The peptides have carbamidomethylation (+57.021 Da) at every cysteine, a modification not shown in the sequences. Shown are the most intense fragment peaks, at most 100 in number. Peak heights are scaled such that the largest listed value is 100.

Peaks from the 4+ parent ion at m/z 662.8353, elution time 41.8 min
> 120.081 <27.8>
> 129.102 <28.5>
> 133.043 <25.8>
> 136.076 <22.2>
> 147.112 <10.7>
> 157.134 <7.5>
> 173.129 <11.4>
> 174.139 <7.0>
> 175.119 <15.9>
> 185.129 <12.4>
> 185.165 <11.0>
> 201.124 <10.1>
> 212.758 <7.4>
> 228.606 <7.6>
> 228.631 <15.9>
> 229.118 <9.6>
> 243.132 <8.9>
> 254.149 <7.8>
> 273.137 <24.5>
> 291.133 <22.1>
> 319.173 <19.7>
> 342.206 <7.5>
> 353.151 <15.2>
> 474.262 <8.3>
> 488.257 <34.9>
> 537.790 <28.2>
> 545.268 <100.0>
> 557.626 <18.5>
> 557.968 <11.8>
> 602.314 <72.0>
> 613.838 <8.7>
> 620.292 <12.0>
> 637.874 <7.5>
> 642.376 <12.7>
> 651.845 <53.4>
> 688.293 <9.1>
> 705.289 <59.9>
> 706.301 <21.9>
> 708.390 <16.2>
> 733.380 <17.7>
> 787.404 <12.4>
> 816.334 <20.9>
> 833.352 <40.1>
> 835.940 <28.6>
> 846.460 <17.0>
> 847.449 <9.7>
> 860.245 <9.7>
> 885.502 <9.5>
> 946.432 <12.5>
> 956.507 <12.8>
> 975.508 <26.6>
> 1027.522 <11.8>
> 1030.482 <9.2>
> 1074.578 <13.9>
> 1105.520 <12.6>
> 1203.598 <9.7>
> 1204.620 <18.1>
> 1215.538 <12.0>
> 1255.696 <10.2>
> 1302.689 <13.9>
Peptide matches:
#1 TMHHLLLEVEVIEGTLQCPESGR [99%]
Elemental formula: C113H186N32O37S2
Calculated mass: 2647.3098 Da
Intensity explained: 61%
Bond coverage: 14 of 22
Species: Homo sapiens
Precursor neutral mass: 2647.312 Da
Residues whose order the peaks leave open: T1-L5, E13-T15, P19-E20, S21-G22
Fragment ions: 133.043 [immonium C(cam)]; 175.119 [y1]; 201.124 [int(EV-CO)]; 229.118 [int(EV)]; 243.132 [int(LE)]; 273.137 [y5++]; 319.173 [y3]; 353.151 [y6++]; 488.257 [b8++]; 537.790 [b9++]; 545.268 [y5]; 602.314 [b10++]; 620.292 [b5]; 651.845 [b11++]; 705.289 [y6]; 708.390 [b12++]; 733.380 [b6]; 816.334 [y7-NH3]; 833.352 [y7]; 846.460 [b7]; 946.432 [y8]; 975.508 [b8]; 1074.578 [b9]; 1203.598 [b10]; 1215.538 [y11-H2O]; 1302.689 [b11]

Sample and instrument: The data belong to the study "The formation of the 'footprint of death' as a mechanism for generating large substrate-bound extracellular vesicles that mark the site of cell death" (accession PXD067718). The sample originates from Homo sapiens. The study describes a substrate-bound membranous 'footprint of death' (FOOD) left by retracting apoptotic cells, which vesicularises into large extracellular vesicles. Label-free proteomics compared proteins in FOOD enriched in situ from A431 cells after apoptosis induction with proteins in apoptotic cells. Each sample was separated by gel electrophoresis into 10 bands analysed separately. The sample: strain: A431; treatment: BH3-mimetic cocktail (ABT-737 plus S63845); dose: 2.5 µM ABT-737, 0.5 µM S63845. The digestion used trypsin. MS2 spectra: HCD, acquired on Orbitrap Eclipse.